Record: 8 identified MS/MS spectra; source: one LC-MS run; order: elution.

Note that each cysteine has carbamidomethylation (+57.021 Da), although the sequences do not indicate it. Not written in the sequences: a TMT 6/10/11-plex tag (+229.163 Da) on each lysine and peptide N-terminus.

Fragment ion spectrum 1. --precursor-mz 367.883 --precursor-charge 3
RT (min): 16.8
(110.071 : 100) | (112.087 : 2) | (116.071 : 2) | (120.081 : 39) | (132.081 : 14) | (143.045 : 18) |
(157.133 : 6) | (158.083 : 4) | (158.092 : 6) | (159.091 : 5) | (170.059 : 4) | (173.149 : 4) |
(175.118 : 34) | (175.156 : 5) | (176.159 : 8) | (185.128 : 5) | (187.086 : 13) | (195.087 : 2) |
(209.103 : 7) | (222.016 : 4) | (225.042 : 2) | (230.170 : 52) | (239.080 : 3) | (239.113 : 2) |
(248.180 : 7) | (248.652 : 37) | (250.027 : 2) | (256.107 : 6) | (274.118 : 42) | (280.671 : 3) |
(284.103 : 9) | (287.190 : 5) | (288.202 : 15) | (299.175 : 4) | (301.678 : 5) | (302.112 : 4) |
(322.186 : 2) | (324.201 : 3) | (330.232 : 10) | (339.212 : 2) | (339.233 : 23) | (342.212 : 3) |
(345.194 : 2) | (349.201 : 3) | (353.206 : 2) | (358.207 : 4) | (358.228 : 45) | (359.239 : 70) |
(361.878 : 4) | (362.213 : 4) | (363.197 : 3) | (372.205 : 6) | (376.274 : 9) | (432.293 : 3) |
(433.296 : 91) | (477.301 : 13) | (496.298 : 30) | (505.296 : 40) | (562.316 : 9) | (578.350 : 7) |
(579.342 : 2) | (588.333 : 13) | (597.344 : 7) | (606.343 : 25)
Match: GAFTHAIR
Conf.: 0.99
Other contenders: none
Organism: Oceanidesulfovibrio marinus
Annotation:
(110.071 : 100) (imm H) | (112.087 : 2) (imm R-NH3) | (116.071 : 2) (unknown) | (120.081 : 39) (imm F) | (132.081 : 14) (unknown) | (143.045 : 18) (unknown) |
(157.133 : 6) (int(AI-CO)) | (158.083 : 4) (unknown) | (158.092 : 6) (y1-NH3) | (159.091 : 5) (unknown) | (170.059 : 4) (unknown) | (173.149 : 4) (unknown) |
(175.118 : 34) (y1) | (175.156 : 5) (unknown) | (176.159 : 8) (unknown) | (185.128 : 5) (int(AI)) | (187.086 : 13) (unknown) | (195.087 : 2) (unknown) |
(209.103 : 7) (int(HA)) | (222.016 : 4) (unknown) | (225.042 : 2) (unknown) | (230.170 : 52) (tag ion) | (239.080 : 3) (unknown) | (239.113 : 2) (int(TH)) |
(248.180 : 7) (unknown) | (248.652 : 37) (y4++) | (250.027 : 2) (unknown) | (256.107 : 6) (unknown) | (274.118 : 42) (unknown) | (280.671 : 3) (unknown) |
(284.103 : 9) (unknown) | (287.190 : 5) (b1) | (288.202 : 15) (y2) | (299.175 : 4) (y5++) | (301.678 : 5) (unknown) | (302.112 : 4) (unknown) |
(322.186 : 2) (int(HAI)) | (324.201 : 3) (unknown) | (330.232 : 10) (a2) | (339.212 : 2) (unknown) | (339.233 : 23) (unknown) | (342.212 : 3) (y3-NH3) |
(345.194 : 2) (unknown) | (349.201 : 3) (unknown) | (353.206 : 2) (unknown) | (358.207 : 4) (unknown) | (358.228 : 45) (b2) | (359.239 : 70) (y3) |
(361.878 : 4) (parent-H2O+++) | (362.213 : 4) (parent-H2O+++ iso1) | (363.197 : 3) (b5-H2O++) | (372.205 : 6) (b5++) | (376.274 : 9) (unknown) | (432.293 : 3) (unknown) |
(433.296 : 91) (unknown) | (477.301 : 13) (a3) | (496.298 : 30) (y4) | (505.296 : 40) (b3) | (562.316 : 9) (unknown) | (578.350 : 7) (a4) |
(579.342 : 2) (unknown) | (588.333 : 13) (b4-H2O) | (597.344 : 7) (y5) | (606.343 : 25) (b4)

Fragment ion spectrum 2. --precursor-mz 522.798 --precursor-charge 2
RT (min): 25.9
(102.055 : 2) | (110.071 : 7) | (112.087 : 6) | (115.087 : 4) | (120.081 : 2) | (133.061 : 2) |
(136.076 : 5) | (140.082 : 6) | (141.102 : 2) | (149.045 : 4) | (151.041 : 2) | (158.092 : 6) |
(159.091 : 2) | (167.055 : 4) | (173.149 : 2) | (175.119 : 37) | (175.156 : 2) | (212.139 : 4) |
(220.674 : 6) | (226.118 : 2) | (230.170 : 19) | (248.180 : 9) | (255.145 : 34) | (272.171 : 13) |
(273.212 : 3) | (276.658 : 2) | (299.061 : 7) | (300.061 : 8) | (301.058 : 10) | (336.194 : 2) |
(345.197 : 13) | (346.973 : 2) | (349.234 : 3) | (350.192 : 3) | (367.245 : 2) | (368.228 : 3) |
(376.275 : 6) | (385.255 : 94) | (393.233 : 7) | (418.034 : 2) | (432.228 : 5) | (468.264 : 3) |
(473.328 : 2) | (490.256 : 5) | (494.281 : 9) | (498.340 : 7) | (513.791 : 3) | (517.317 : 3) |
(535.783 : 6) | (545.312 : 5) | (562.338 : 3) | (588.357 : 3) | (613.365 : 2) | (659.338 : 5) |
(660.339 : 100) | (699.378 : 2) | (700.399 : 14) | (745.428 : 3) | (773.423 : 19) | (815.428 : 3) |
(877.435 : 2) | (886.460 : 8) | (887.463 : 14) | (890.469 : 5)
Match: DSLDLPR
Conf.: 0.99
Other contenders: none
Organism: Oceanidesulfovibrio marinus
Annotation:
(102.055 : 2) (unknown) | (110.071 : 7) (unknown) | (112.087 : 6) (imm R-NH3) | (115.087 : 4) (unknown) | (120.081 : 2) (unknown) | (133.061 : 2) (unknown) |
(136.076 : 5) (unknown) | (140.082 : 6) (unknown) | (141.102 : 2) (unknown) | (149.045 : 4) (unknown) | (151.041 : 2) (unknown) | (158.092 : 6) (y1-NH3) |
(159.091 : 2) (unknown) | (167.055 : 4) (unknown) | (173.149 : 2) (unknown) | (175.119 : 37) (y1) | (175.156 : 2) (unknown) | (212.139 : 4) (unknown) |
(220.674 : 6) (unknown) | (226.118 : 2) (unknown) | (230.170 : 19) (tag ion) | (248.180 : 9) (unknown) | (255.145 : 34) (y2-NH3) | (272.171 : 13) (y2) |
(273.212 : 3) (unknown) | (276.658 : 2) (unknown) | (299.061 : 7) (unknown) | (300.061 : 8) (unknown) | (301.058 : 10) (unknown) | (336.194 : 2) (unknown) |
(345.197 : 13) (b1) | (346.973 : 2) (unknown) | (349.234 : 3) (unknown) | (350.192 : 3) (unknown) | (367.245 : 2) (y3-H2O) | (368.228 : 3) (y3-NH3) |
(376.275 : 6) (unknown) | (385.255 : 94) (y3) | (393.233 : 7) (unknown) | (418.034 : 2) (unknown) | (432.228 : 5) (b2) | (468.264 : 3) (unknown) |
(473.328 : 2) (unknown) | (490.256 : 5) (unknown) | (494.281 : 9) (unknown) | (498.340 : 7) (unknown) | (513.791 : 3) (parent-H2O++) | (517.317 : 3) (a3) |
(535.783 : 6) (unknown) | (545.312 : 5) (b3) | (562.338 : 3) (unknown) | (588.357 : 3) (unknown) | (613.365 : 2) (y5) | (659.338 : 5) (unknown) |
(660.339 : 100) (b4) | (699.378 : 2) (unknown) | (700.399 : 14) (y6) | (745.428 : 3) (a5) | (773.423 : 19) (b5) | (815.428 : 3) (unknown) |
(877.435 : 2) (unknown) | (886.460 : 8) (unknown) | (887.463 : 14) (unknown) | (890.469 : 5) (unknown)

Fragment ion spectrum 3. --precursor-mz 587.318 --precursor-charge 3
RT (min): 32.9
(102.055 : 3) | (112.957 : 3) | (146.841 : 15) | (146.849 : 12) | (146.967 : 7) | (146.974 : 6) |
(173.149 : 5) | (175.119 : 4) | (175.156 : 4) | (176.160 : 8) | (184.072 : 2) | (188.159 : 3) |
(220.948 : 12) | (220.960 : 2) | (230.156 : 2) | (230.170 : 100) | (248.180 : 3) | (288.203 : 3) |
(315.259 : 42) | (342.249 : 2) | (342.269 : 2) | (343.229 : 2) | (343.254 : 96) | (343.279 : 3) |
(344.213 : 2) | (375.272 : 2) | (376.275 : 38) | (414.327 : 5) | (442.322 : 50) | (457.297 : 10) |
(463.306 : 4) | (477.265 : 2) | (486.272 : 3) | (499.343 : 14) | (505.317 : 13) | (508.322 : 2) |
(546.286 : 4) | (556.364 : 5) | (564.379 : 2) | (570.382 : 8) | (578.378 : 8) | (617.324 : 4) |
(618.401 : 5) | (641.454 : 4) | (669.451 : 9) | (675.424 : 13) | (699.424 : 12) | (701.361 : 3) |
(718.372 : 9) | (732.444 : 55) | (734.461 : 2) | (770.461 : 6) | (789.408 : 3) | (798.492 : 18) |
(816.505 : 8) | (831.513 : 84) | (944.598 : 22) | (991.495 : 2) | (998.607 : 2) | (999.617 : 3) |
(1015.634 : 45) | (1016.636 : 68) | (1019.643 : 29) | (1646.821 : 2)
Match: NILEANSATAEELR
Conf.: 0.90
Other contenders: none
Organism: Oceanidesulfovibrio marinus
Annotation:
(102.055 : 3) (imm E) | (112.957 : 3) (unknown) | (146.841 : 15) (unknown) | (146.849 : 12) (unknown) | (146.967 : 7) (unknown) | (146.974 : 6) (unknown) |
(173.149 : 5) (unknown) | (175.119 : 4) (y1) | (175.156 : 4) (unknown) | (176.160 : 8) (unknown) | (184.072 : 2) (unknown) | (188.159 : 3) (unknown) |
(220.948 : 12) (unknown) | (220.960 : 2) (unknown) | (230.156 : 2) (unknown) | (230.170 : 100) (tag ion) | (248.180 : 3) (unknown) | (288.203 : 3) (y2) |
(315.259 : 42) (unknown) | (342.249 : 2) (unknown) | (342.269 : 2) (unknown) | (343.229 : 2) (unknown) | (343.254 : 96) (unknown) | (343.279 : 3) (unknown) |
(344.213 : 2) (b1) | (375.272 : 2) (unknown) | (376.275 : 38) (unknown) | (414.327 : 5) (unknown) | (442.322 : 50) (unknown) | (457.297 : 10) (b2) |
(463.306 : 4) (unknown) | (477.265 : 2) (unknown) | (486.272 : 3) (unknown) | (499.343 : 14) (unknown) | (505.317 : 13) (unknown) | (508.322 : 2) (unknown) |
(546.286 : 4) (y4) | (556.364 : 5) (unknown) | (564.379 : 2) (unknown) | (570.382 : 8) (b3) | (578.378 : 8) (unknown) | (617.324 : 4) (y5) |
(618.401 : 5) (unknown) | (641.454 : 4) (unknown) | (669.451 : 9) (unknown) | (675.424 : 13) (unknown) | (699.424 : 12) (b4) | (701.361 : 3) (unknown) |
(718.372 : 9) (y6) | (732.444 : 55) (unknown) | (734.461 : 2) (unknown) | (770.461 : 6) (b5) | (789.408 : 3) (y7) | (798.492 : 18) (unknown) |
(816.505 : 8) (unknown) | (831.513 : 84) (unknown) | (944.598 : 22) (unknown) | (991.495 : 2) (unknown) | (998.607 : 2) (unknown) | (999.617 : 3) (unknown) |
(1015.634 : 45) (unknown) | (1016.636 : 68) (unknown) | (1019.643 : 29) (unknown) | (1646.821 : 2) (unknown)
Likely interfering peptide: IVGGLEK (2+), giving 376.275 y1; 442.322 b2; 499.343 b3; 505.317 y2; 556.364 b4; 618.401 y3; 669.451 b5; 675.424 y4; 732.444 y5; 798.492 b6; 831.513 y6

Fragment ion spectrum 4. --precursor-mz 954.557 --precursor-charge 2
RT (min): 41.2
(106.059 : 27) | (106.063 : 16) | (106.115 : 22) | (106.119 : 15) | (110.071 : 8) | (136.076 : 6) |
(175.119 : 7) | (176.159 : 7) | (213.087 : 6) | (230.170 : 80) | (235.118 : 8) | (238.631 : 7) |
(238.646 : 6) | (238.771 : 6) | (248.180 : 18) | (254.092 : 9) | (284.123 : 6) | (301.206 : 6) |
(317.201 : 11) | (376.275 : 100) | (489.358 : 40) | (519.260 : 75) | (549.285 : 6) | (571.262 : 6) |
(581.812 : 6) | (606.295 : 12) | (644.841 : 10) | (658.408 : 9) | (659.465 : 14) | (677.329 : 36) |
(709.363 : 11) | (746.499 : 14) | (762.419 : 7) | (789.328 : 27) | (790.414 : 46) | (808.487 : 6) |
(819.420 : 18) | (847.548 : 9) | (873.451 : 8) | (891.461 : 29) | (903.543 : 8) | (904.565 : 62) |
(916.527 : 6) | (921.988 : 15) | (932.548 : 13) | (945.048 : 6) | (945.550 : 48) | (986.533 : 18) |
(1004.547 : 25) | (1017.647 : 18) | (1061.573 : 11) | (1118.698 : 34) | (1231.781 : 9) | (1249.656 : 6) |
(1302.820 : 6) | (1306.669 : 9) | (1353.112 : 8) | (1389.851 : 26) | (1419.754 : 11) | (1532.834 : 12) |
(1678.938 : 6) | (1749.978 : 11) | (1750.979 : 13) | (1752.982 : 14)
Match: SSDSAITIGTSGIIK
Conf.: 0.99
Other contenders: none
Annotation:
(106.059 : 27) (unknown) | (106.063 : 16) (unknown) | (106.115 : 22) (unknown) | (106.119 : 15) (unknown) | (110.071 : 8) (unknown) | (136.076 : 6) (unknown) |
(175.119 : 7) (unknown) | (176.159 : 7) (unknown) | (213.087 : 6) (unknown) | (230.170 : 80) (tag ion) | (235.118 : 8) (unknown) | (238.631 : 7) (unknown) |
(238.646 : 6) (unknown) | (238.771 : 6) (unknown) | (248.180 : 18) (unknown) | (254.092 : 9) (unknown) | (284.123 : 6) (unknown) | (301.206 : 6) (unknown) |
(317.201 : 11) (b1) | (376.275 : 100) (y1) | (489.358 : 40) (y2) | (519.260 : 75) (b3) | (549.285 : 6) (unknown) | (571.262 : 6) (unknown) |
(581.812 : 6) (unknown) | (606.295 : 12) (b4) | (644.841 : 10) (unknown) | (658.408 : 9) (unknown) | (659.465 : 14) (y4) | (677.329 : 36) (b5) |
(709.363 : 11) (unknown) | (746.499 : 14) (y5) | (762.419 : 7) (a6) | (789.328 : 27) (unknown) | (790.414 : 46) (b6) | (808.487 : 6) (unknown) |
(819.420 : 18) (unknown) | (847.548 : 9) (y6) | (873.451 : 8) (b7-H2O) | (891.461 : 29) (b7) | (903.543 : 8) (unknown) | (904.565 : 62) (y7) |
(916.527 : 6) (unknown) | (921.988 : 15) (unknown) | (932.548 : 13) (unknown) | (945.048 : 6) (unknown) | (945.550 : 48) (parent-H2O++) | (986.533 : 18) (b8-H2O) |
(1004.547 : 25) (b8) | (1017.647 : 18) (y8) | (1061.573 : 11) (b9) | (1118.698 : 34) (y9) | (1231.781 : 9) (y10) | (1249.656 : 6) (b11) |
(1302.820 : 6) (y11) | (1306.669 : 9) (b12) | (1353.112 : 8) (unknown) | (1389.851 : 26) (y12) | (1419.754 : 11) (b13) | (1532.834 : 12) (b14) |
(1678.938 : 6) (unknown) | (1749.978 : 11) (unknown) | (1750.979 : 13) (unknown) | (1752.982 : 14) (unknown)

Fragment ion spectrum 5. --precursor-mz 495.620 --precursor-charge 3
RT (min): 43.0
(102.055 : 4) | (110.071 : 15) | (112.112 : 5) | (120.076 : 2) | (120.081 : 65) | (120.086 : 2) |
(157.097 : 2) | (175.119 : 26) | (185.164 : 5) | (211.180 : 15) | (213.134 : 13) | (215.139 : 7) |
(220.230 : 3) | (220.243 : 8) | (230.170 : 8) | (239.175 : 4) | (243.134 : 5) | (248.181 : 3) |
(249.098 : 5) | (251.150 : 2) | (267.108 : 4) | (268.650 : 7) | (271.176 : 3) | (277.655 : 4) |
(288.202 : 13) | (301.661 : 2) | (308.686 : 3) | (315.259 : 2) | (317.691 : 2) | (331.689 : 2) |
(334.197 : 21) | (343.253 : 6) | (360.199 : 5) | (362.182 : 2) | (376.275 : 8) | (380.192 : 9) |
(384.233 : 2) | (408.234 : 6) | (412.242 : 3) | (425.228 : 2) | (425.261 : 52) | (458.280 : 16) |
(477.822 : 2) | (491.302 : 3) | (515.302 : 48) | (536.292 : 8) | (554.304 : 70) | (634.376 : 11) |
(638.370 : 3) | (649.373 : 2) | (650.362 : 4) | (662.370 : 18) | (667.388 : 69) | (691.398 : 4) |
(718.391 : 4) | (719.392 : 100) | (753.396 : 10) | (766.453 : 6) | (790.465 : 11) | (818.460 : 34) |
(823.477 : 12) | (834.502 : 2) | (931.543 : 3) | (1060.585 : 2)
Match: LDGFGVIEHIR
Conf.: 0.99
Other contenders: none
Annotation:
(102.055 : 4) (imm E) | (110.071 : 15) (imm H) | (112.112 : 5) (unknown) | (120.076 : 2) (unknown) | (120.081 : 65) (imm F) | (120.086 : 2) (unknown) |
(157.097 : 2) (int(GV)) | (175.119 : 26) (y1) | (185.164 : 5) (unknown) | (211.180 : 15) (unknown) | (213.134 : 13) (y3++) | (215.139 : 7) (int(IE-CO)) |
(220.230 : 3) (unknown) | (220.243 : 8) (unknown) | (230.170 : 8) (tag ion) | (239.175 : 4) (unknown) | (243.134 : 5) (int(IE)) | (248.181 : 3) (unknown) |
(249.098 : 5) (int(EH-H2O)) | (251.150 : 2) (int(HI)) | (267.108 : 4) (int(EH)) | (268.650 : 7) (y4-H2O++) | (271.176 : 3) (y2-NH3) | (277.655 : 4) (y4++) |
(288.202 : 13) (y2) | (301.661 : 2) (unknown) | (308.686 : 3) (unknown) | (315.259 : 2) (a1) | (317.691 : 2) (unknown) | (331.689 : 2) (unknown) |
(334.197 : 21) (y5++) | (343.253 : 6) (b1) | (360.199 : 5) (unknown) | (362.182 : 2) (int(IEH-H2O)) | (376.275 : 8) (unknown) | (380.192 : 9) (int(IEH)) |
(384.233 : 2) (unknown) | (408.234 : 6) (y3-NH3) | (412.242 : 3) (y7++) | (425.228 : 2) (unknown) | (425.261 : 52) (y3) | (458.280 : 16) (b2) |
(477.822 : 2) (unknown) | (491.302 : 3) (unknown) | (515.302 : 48) (b3) | (536.292 : 8) (y4-H2O) | (554.304 : 70) (y4) | (634.376 : 11) (a4) |
(638.370 : 3) (unknown) | (649.373 : 2) (y5-H2O) | (650.362 : 4) (y5-NH3) | (662.370 : 18) (b4) | (667.388 : 69) (y5) | (691.398 : 4) (a5) |
(718.391 : 4) (unknown) | (719.392 : 100) (b5) | (753.396 : 10) (unknown) | (766.453 : 6) (y6) | (790.465 : 11) (a6) | (818.460 : 34) (b6) |
(823.477 : 12) (y7) | (834.502 : 2) (unknown) | (931.543 : 3) (b7) | (1060.585 : 2) (b8)

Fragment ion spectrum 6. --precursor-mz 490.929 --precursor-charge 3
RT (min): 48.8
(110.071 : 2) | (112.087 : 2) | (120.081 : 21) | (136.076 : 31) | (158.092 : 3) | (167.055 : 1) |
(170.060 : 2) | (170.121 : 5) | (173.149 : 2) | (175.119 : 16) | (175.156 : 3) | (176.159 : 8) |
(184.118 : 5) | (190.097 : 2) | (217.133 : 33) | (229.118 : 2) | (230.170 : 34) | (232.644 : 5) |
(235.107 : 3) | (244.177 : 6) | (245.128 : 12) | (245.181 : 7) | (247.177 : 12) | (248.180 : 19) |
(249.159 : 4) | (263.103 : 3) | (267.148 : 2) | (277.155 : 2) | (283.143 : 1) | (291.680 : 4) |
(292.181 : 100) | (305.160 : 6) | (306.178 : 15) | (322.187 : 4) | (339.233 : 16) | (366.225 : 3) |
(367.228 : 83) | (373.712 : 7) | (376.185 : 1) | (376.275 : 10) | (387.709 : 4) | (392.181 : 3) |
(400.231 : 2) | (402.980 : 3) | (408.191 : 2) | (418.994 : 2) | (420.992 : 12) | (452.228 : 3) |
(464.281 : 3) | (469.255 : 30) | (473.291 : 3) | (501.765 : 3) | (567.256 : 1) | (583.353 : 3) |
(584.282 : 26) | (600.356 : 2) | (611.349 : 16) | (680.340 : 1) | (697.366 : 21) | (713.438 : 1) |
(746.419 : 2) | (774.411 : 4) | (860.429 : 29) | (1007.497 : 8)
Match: HPFYLDFFR
Conf.: 0.99
Other contenders: none
Organism: Oceanidesulfovibrio marinus
Annotation:
(110.071 : 2) (imm H) | (112.087 : 2) (imm R-NH3) | (120.081 : 21) (imm F) | (136.076 : 31) (imm Y) | (158.092 : 3) (y1-NH3) | (167.055 : 1) (unknown) |
(170.060 : 2) (unknown) | (170.121 : 5) (unknown) | (173.149 : 2) (unknown) | (175.119 : 16) (y1) | (175.156 : 3) (unknown) | (176.159 : 8) (unknown) |
(184.118 : 5) (b1++) | (190.097 : 2) (unknown) | (217.133 : 33) (int(PF-CO)) | (229.118 : 2) (int(LD)) | (230.170 : 34) (tag ion) | (232.644 : 5) (b2++) |
(235.107 : 3) (int(DF-CO)) | (244.177 : 6) (unknown) | (245.128 : 12) (int(PF)) | (245.181 : 7) (unknown) | (247.177 : 12) (unknown) | (248.180 : 19) (unknown) |
(249.159 : 4) (int(YL-CO)) | (263.103 : 3) (int(DF)) | (267.148 : 2) (unknown) | (277.155 : 2) (int(YL)) | (283.143 : 1) (unknown) | (291.680 : 4) (unknown) |
(292.181 : 100) (unknown) | (305.160 : 6) (y2-NH3) | (306.178 : 15) (b3++) | (322.187 : 4) (y2) | (339.233 : 16) (a1) | (366.225 : 3) (unknown) |
(367.228 : 83) (b1) | (373.712 : 7) (unknown) | (376.185 : 1) (int(LDF)) | (376.275 : 10) (unknown) | (387.709 : 4) (b4++) | (392.181 : 3) (int(YLD)) |
(400.231 : 2) (unknown) | (402.980 : 3) (unknown) | (408.191 : 2) (int(PFY)) | (418.994 : 2) (unknown) | (420.992 : 12) (unknown) | (452.228 : 3) (y3-NH3) |
(464.281 : 3) (b2) | (469.255 : 30) (y3) | (473.291 : 3) (unknown) | (501.765 : 3) (b6++) | (567.256 : 1) (y4-NH3) | (583.353 : 3) (a3) |
(584.282 : 26) (y4) | (600.356 : 2) (unknown) | (611.349 : 16) (b3) | (680.340 : 1) (y5-NH3) | (697.366 : 21) (y5) | (713.438 : 1) (unknown) |
(746.419 : 2) (a4) | (774.411 : 4) (b4) | (860.429 : 29) (y6) | (1007.497 : 8) (y7)

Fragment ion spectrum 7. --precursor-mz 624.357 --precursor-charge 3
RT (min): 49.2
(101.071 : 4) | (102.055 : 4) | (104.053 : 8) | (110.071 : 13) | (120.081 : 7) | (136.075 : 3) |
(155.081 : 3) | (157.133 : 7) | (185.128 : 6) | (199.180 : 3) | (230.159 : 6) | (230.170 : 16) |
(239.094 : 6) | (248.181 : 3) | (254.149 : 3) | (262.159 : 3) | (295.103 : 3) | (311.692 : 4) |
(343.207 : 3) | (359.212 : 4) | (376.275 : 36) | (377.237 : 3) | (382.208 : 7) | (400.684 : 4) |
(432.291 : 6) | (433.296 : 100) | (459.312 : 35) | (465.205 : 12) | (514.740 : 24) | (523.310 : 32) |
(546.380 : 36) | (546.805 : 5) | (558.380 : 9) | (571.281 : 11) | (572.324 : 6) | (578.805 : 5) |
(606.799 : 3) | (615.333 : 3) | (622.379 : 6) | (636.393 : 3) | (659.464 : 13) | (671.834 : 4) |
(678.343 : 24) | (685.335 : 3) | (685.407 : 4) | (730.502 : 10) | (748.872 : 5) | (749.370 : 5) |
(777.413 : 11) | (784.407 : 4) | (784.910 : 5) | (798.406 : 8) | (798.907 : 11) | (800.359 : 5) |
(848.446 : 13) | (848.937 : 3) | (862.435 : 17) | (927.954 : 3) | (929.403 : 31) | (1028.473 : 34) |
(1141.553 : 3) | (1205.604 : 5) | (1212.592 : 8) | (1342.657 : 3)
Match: EPNDDEVIAILGK
Conf.: 0.99
Other contenders: none
Annotation:
(101.071 : 4) (unknown) | (102.055 : 4) (imm E) | (104.053 : 8) (unknown) | (110.071 : 13) (unknown) | (120.081 : 7) (unknown) | (136.075 : 3) (unknown) |
(155.081 : 3) (unknown) | (157.133 : 7) (int(IA-CO)) | (185.128 : 6) (int(IA)) | (199.180 : 3) (unknown) | (230.159 : 6) (unknown) | (230.170 : 16) (tag ion) |
(239.094 : 6) (unknown) | (248.181 : 3) (unknown) | (254.149 : 3) (unknown) | (262.159 : 3) (unknown) | (295.103 : 3) (unknown) | (311.692 : 4) (unknown) |
(343.207 : 3) (unknown) | (359.212 : 4) (b1) | (376.275 : 36) (y1) | (377.237 : 3) (unknown) | (382.208 : 7) (unknown) | (400.684 : 4) (unknown) |
(432.291 : 6) (unknown) | (433.296 : 100) (y2) | (459.312 : 35) (unknown) | (465.205 : 12) (unknown) | (514.740 : 24) (unknown) | (523.310 : 32) (unknown) |
(546.380 : 36) (y3) | (546.805 : 5) (unknown) | (558.380 : 9) (unknown) | (571.281 : 11) (unknown) | (572.324 : 6) (unknown) | (578.805 : 5) (unknown) |
(606.799 : 3) (unknown) | (615.333 : 3) (unknown) | (622.379 : 6) (unknown) | (636.393 : 3) (unknown) | (659.464 : 13) (y4) | (671.834 : 4) (unknown) |
(678.343 : 24) (unknown) | (685.335 : 3) (b4) | (685.407 : 4) (unknown) | (730.502 : 10) (y5) | (748.872 : 5) (unknown) | (749.370 : 5) (unknown) |
(777.413 : 11) (unknown) | (784.407 : 4) (unknown) | (784.910 : 5) (unknown) | (798.406 : 8) (unknown) | (798.907 : 11) (unknown) | (800.359 : 5) (b5) |
(848.446 : 13) (unknown) | (848.937 : 3) (unknown) | (862.435 : 17) (unknown) | (927.954 : 3) (unknown) | (929.403 : 31) (b6) | (1028.473 : 34) (b7) |
(1141.553 : 3) (b8) | (1205.604 : 5) (unknown) | (1212.592 : 8) (b9) | (1342.657 : 3) (unknown)
Likely interfering peptide: FWDVALEDHPGVQM[Oxidation]VM[Oxidation]K (4+), giving 523.310 y2; 622.379 y3; 678.343 b3; 777.413 b4; 848.446 b5; 1205.604 b8; 1342.657 b9

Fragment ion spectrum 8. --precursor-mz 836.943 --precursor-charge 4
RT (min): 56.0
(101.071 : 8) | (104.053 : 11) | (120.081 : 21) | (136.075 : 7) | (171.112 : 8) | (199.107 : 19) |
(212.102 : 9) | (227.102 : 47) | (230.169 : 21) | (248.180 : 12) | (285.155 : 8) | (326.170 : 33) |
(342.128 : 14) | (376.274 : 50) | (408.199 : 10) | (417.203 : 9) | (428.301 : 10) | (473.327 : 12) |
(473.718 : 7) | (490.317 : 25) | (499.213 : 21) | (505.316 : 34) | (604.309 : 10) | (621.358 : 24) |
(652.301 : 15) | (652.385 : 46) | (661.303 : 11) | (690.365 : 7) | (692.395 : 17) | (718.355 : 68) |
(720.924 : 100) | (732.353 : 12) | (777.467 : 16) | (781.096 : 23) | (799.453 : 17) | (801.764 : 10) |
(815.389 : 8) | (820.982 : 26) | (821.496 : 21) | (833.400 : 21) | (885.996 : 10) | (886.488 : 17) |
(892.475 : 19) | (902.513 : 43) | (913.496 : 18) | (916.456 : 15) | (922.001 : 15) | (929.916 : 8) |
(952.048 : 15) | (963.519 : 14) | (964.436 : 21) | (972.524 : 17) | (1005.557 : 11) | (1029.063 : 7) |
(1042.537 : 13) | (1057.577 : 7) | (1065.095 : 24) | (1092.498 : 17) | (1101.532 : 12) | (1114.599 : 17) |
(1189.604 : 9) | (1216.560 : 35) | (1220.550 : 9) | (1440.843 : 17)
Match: EGSTNPTGQDPEVYSLPEMIDILRPK
Conf.: 0.99
Other contenders: none
Annotation:
(101.071 : 8) (imm Q) | (104.053 : 11) (imm M) | (120.081 : 21) (unknown) | (136.075 : 7) (imm Y) | (171.112 : 8) (unknown) | (199.107 : 19) (unknown) |
(212.102 : 9) (unknown) | (227.102 : 47) (unknown) | (230.169 : 21) (tag ion) | (248.180 : 12) (unknown) | (285.155 : 8) (unknown) | (326.170 : 33) (int(PEV)) |
(342.128 : 14) (int(DPE)) | (376.274 : 50) (y1) | (408.199 : 10) (unknown) | (417.203 : 9) (unknown) | (428.301 : 10) (y5++) | (473.327 : 12) (y2) |
(473.718 : 7) (unknown) | (490.317 : 25) (unknown) | (499.213 : 21) (int(PTGQD)) | (505.316 : 34) (unknown) | (604.309 : 10) (b4) | (621.358 : 24) (unknown) |
(652.301 : 15) (unknown) | (652.385 : 46) (unknown) | (661.303 : 11) (unknown) | (690.365 : 7) (a5) | (692.395 : 17) (unknown) | (718.355 : 68) (b5) |
(720.924 : 100) (y10++) | (732.353 : 12) (unknown) | (777.467 : 16) (y11++) | (781.096 : 23) (unknown) | (799.453 : 17) (unknown) | (801.764 : 10) (unknown) |
(815.389 : 8) (unknown) | (820.982 : 26) (y12++) | (821.496 : 21) (unknown) | (833.400 : 21) (unknown) | (885.996 : 10) (unknown) | (886.488 : 17) (unknown) |
(892.475 : 19) (unknown) | (902.513 : 43) (y13++) | (913.496 : 18) (unknown) | (916.456 : 15) (b7) | (922.001 : 15) (unknown) | (929.916 : 8) (unknown) |
(952.048 : 15) (y14++) | (963.519 : 14) (unknown) | (964.436 : 21) (unknown) | (972.524 : 17) (unknown) | (1005.557 : 11) (unknown) | (1029.063 : 7) (unknown) |
(1042.537 : 13) (unknown) | (1057.577 : 7) (unknown) | (1065.095 : 24) (y16++) | (1092.498 : 17) (unknown) | (1101.532 : 12) (b9) | (1114.599 : 17) (unknown) |
(1189.604 : 9) (unknown) | (1216.560 : 35) (b10) | (1220.550 : 9) (unknown) | (1440.843 : 17) (y10)
Likely interfering peptide: MDQQTMQQTFENFFEK (3+), giving 505.316 y2; 652.385 y3; 732.353 b4; 799.453 y4; 833.400 b5; 913.496 y5; 964.436 b6; 1042.537 y6; 1092.498 b7; 1189.604 y7; 1220.550 b8

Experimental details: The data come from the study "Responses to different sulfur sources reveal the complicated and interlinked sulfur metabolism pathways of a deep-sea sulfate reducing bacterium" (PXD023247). Sample source (organism): Oceanidesulfovibrio marinus. Recorded for this sample: run type: fraction series; strain: CS1; material: cells. Protein digestion was performed with trypsin. The instrument in this experiment was Q Exactive Plus; ions were fragmented by HCD.